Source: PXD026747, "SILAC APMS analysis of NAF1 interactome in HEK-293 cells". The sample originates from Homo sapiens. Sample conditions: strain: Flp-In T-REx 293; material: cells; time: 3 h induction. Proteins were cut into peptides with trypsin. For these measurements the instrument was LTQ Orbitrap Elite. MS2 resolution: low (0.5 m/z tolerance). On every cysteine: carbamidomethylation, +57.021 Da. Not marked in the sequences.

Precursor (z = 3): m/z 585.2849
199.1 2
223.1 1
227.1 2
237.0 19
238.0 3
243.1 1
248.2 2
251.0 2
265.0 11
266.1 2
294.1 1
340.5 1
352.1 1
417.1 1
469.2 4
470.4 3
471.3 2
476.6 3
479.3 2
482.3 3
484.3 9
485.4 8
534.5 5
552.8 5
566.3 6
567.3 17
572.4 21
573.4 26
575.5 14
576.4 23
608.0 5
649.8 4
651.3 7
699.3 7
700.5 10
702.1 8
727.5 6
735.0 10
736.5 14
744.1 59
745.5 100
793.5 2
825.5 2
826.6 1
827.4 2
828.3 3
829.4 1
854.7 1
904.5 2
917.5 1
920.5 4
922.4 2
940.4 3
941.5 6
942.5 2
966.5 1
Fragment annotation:
- 966.5: y8
- 534.5: y9^2 +T
- 608.0: y10^2 +F
- 651.3: y11^2 +S
- 745.5: y13^2 +ST
- 265.0: b2 +TY
- 736.5: y13-H2O^2
- 237.0: a2
Possible sequences:
- TYSTSFTPM[+15.9949]YHAVTK[+4.0251] - 98%
Mods: oxidation on M9 and a SILAC label on K15; Error: -0.1 ppm; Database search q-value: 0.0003; Measured neutral mass: 1752.833 Da; Order taken from the database: T1-Y2, S3-T4, P8-K15